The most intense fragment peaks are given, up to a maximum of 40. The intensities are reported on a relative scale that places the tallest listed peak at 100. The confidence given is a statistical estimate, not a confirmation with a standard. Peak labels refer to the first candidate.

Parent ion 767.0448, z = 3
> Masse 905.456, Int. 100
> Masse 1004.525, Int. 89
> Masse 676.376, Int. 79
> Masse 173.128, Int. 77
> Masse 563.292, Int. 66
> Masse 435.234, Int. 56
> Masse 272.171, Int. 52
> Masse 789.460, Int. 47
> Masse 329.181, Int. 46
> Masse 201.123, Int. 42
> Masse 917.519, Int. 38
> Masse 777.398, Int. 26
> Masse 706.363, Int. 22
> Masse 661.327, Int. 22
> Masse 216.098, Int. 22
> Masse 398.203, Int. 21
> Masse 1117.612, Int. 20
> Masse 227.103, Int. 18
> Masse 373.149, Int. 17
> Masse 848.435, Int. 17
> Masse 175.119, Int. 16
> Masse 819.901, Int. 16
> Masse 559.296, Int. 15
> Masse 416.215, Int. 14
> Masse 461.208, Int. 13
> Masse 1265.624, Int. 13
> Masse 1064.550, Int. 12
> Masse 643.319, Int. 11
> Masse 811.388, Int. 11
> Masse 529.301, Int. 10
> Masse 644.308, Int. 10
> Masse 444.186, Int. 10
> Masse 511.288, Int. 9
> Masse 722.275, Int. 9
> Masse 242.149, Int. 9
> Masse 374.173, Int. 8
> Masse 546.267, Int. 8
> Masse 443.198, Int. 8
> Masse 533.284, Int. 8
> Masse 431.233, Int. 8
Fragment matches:
ion	m/z
y1	175.119
y2	272.171
y3	435.234
y4	563.292
y5	676.376
y6	789.460
y7	917.519
y8	1064.550
y10	1265.624
y13^2	819.901
b2	201.123
b3	329.181
b6	661.327
y4-NH3	546.267
y13-NH3^2	811.388
b6-H2O	643.319
b6-NH3	644.308
a2	173.128
int PE	227.103
int IQ	242.149
int PEF	374.173
int PEFSNM[Oxidation]	722.275
Candidates, best first:
1. SIQFNAPEFSNM[Oxidation]QLIQYPR - 0.99
Precursor error: +1.0 ppm
Bonds covered: 12 of 18
Source protein: Uncharacterized protein (A0A7M7Q3P4)
Protein positions: 975-993
Precursor neutral mass: 2298.113 Da

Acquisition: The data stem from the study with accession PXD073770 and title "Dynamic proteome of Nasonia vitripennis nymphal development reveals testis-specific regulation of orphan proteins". This sample is of Nasonia vitripennis origin. enzyme=trypsin. The peptides were measured on Q Exactive HF.